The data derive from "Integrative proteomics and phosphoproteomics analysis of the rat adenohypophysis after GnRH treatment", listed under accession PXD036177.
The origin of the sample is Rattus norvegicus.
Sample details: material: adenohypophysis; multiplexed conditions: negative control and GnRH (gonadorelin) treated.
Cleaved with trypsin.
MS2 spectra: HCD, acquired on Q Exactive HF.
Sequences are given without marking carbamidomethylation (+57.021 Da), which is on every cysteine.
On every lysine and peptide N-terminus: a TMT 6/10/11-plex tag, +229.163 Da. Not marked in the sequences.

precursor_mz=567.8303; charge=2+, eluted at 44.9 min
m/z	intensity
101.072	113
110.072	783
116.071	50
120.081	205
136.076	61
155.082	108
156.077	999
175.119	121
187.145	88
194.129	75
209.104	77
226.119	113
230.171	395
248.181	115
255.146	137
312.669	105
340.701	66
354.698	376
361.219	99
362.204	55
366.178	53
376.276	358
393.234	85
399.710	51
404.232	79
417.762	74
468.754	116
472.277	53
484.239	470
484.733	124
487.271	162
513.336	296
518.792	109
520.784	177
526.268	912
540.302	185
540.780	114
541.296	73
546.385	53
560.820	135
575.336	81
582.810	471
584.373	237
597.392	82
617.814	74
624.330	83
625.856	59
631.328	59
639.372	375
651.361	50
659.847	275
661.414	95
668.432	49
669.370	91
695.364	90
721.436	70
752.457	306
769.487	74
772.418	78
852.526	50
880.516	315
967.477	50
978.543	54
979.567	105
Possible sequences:
  YFVLQVH, 98%
PTMs: only the fixed ones | Formula: C53[13C]4H84N11[15N]O12 | Calculated mass: 1133.6436 Da | Mass error: +2.1 ppm | Cleavages seen: 6 of 6 | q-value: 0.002 | Protein: Peptidylglycine alpha-amidating monooxygenase (Pam, P14925) | Position in protein: 166-172 | Taxon: Rattus norvegicus
Annotated peaks:
101.072	113	Q immonium
110.072	783	H immonium
116.071	50	?
120.081	205	F immonium
136.076	61	Y immonium
155.082	108	?
156.077	999	y1
175.119	121	?
187.145	88	?
194.129	75	?
209.104	77	?
226.119	113	?
230.171	395	whole tag
248.181	115	?
255.146	137	y2
312.669	105	?
340.701	66	?
354.698	376	?
361.219	99	?
362.204	55	?
366.178	53	y3-NH3
376.276	358	?
393.234	85	b1
399.710	51	?
404.232	79	?
417.762	74	?
468.754	116	?
472.277	53	?
484.239	470	?
484.733	124	?
487.271	162	?
513.336	296	?
518.792	109	?
520.784	177	?
526.268	912	?
540.302	185	b2
540.780	114	?
541.296	73	?
546.385	53	?
560.820	135	?
575.336	81	?
582.810	471	?
584.373	237	?
597.392	82	?
617.814	74	?
624.330	83	?
625.856	59	?
631.328	59	?
639.372	375	b3
651.361	50	?
659.847	275	?
661.414	95	?
668.432	49	?
669.370	91	?
695.364	90	?
721.436	70	?
752.457	306	b4
769.487	74	?
772.418	78	?
852.526	50	?
880.516	315	b5
967.477	50	?
978.543	54	?
979.567	105	?